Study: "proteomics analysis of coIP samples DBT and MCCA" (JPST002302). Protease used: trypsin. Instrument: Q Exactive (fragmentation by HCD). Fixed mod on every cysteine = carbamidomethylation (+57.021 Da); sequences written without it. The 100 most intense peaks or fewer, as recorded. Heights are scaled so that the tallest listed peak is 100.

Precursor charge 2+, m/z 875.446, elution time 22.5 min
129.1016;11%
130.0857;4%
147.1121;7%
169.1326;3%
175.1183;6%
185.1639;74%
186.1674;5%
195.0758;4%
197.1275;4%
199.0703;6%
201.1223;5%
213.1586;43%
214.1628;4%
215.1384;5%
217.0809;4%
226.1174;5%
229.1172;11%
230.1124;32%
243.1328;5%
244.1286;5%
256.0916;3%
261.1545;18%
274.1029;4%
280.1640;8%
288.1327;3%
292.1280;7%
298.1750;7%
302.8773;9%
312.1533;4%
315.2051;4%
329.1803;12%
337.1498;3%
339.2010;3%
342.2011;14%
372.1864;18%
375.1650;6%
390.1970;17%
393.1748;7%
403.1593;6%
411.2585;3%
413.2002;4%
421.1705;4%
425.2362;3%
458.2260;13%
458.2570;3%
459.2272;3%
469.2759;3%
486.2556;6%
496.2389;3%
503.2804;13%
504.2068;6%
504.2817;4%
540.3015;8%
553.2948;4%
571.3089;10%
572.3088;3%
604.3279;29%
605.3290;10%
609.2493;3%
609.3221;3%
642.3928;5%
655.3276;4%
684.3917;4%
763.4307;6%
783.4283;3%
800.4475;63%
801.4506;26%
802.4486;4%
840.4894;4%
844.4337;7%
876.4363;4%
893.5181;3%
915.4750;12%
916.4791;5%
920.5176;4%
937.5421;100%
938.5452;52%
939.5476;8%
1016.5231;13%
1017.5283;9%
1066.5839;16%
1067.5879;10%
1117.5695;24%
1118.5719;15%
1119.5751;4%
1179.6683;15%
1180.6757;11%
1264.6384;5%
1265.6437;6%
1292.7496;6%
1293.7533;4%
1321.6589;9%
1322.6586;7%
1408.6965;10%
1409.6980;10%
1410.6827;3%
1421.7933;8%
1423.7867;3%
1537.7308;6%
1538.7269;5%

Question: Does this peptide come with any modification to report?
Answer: No modifications to list.

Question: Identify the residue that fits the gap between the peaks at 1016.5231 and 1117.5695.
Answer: The residue matching the gap of 101.0464 is threonine (T), residue mass 101.0477.

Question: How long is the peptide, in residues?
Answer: Peptide length = 16 residues.

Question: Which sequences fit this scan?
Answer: LVESGFTTDPVTIENK
Reliability: 0.99
Not ruled out: none in contention

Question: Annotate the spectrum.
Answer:
- y_1-18, 129.10
- y_1-17, 130.09
- y_1, 147.11
- int PV-28, 169.13
- a_2, 185.16
- a_2+i, 186.17
- int PV, 197.13
- int ES-18, 199.07
- int VT, 201.12
- b_2, 213.16
- b_2+i, 214.16
- int TI, 215.14
- int ES, 217.08
- int VE, 229.12
- int IE, 243.13
- y_2-17, 244.13
- int ESG-18, 256.09
- y_2, 261.15
- int ESG, 274.10
- int PVT-18, 280.16
- int SGF, 292.13
- int PVT, 298.18
- int DPV, 312.15
- b_3, 342.20
- y_3-18, 372.19
- y_3, 390.20
- int SGFT, 393.17
- int PVTI, 411.26
- int TDPV, 413.20
- int ESGF, 421.17
- a_5, 458.26
- b_5, 486.26
- y_4, 503.28
- y_4+i, 504.28
- int PVTIE, 540.30
- y_5, 604.33
- y_5+i, 605.33
- y_7-17, 783.43
- y_7, 800.45
- y_7+i, 801.45
- y_7+2i, 802.45
- y_8, 915.48
- y_8+i, 916.48
- y_9, 1016.52
- y_9+i, 1017.53
- y_10, 1117.57
- y_10+i, 1118.57
- y_10+2i, 1119.58
- y_11, 1264.64
- y_11+i, 1265.64
- y_12, 1321.66
- y_12+i, 1322.66
- y_13, 1408.70
- y_13+i, 1409.70
- y_14, 1537.73
- y_14+i, 1538.73
Likely co-fragmented peptide: TQVELLEPPTPELKR (2+), giving y_1 175.12, b_2 230.11, b_3 329.18, b_4 458.23, b_5 571.31, y_5 642.39, b_6 684.39, y_7 840.49, y_8 937.54, y_9 1066.58, y_10 1179.67, y_11 1292.75, y_12 1421.79